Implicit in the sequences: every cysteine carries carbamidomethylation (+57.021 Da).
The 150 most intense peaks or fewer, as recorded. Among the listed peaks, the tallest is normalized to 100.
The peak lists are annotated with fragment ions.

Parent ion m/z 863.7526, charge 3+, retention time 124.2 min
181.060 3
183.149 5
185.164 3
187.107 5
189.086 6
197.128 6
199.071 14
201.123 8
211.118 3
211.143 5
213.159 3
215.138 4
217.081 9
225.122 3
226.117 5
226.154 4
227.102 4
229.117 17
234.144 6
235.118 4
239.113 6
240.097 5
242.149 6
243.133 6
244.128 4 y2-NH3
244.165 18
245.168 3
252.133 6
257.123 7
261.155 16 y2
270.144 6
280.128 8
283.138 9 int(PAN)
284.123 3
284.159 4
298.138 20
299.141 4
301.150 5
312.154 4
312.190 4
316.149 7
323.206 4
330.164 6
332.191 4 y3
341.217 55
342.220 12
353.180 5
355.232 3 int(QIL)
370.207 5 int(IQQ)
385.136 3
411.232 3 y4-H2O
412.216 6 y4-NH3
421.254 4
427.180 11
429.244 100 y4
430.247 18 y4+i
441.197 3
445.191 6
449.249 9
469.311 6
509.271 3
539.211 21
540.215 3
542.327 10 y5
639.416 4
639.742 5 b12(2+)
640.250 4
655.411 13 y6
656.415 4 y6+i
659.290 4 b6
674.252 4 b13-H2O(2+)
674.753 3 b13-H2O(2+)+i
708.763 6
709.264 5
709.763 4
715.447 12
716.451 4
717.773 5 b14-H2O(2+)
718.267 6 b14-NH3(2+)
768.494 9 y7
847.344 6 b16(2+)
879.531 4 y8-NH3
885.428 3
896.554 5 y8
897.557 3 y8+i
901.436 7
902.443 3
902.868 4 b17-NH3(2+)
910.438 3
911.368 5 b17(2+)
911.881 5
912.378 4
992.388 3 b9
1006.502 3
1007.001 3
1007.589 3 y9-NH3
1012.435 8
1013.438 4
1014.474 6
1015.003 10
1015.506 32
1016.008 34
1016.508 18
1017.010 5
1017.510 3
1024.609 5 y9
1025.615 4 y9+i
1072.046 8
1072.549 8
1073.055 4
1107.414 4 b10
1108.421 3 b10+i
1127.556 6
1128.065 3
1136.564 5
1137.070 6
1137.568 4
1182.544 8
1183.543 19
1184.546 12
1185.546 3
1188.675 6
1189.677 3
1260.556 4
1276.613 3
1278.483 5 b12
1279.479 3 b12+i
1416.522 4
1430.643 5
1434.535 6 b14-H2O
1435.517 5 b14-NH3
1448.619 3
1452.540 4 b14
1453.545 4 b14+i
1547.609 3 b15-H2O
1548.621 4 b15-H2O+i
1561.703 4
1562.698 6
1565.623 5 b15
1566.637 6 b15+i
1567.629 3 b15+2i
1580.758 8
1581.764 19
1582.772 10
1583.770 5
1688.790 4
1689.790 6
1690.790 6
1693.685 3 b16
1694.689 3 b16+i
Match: YGPGFHSDMDGNSSIQQILIPANK
Assignment confidence: 99%
Matched intensity: 31%; Order taken from the database: Y1-H6, S7-M9, G11-N12, N23-K24
Probable co-eluting peptide: ESVELPLTHPEYYEEMGIKPPK [z=3] - 217.081: b2; 244.165: y2; 316.149: b3; 341.217: y3; 445.191: b4; 469.311: y4; 639.416: y6; 1580.758: y13

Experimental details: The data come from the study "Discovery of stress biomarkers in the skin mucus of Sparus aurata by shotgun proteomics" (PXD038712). In terms of species, the sample is from Sparus aurata. Recorded for this sample: material: skin mucus; treatment: hypoxia. Proteins were subjected to digestion with trypsin. Measurements were performed with Q Exactive as the instrument.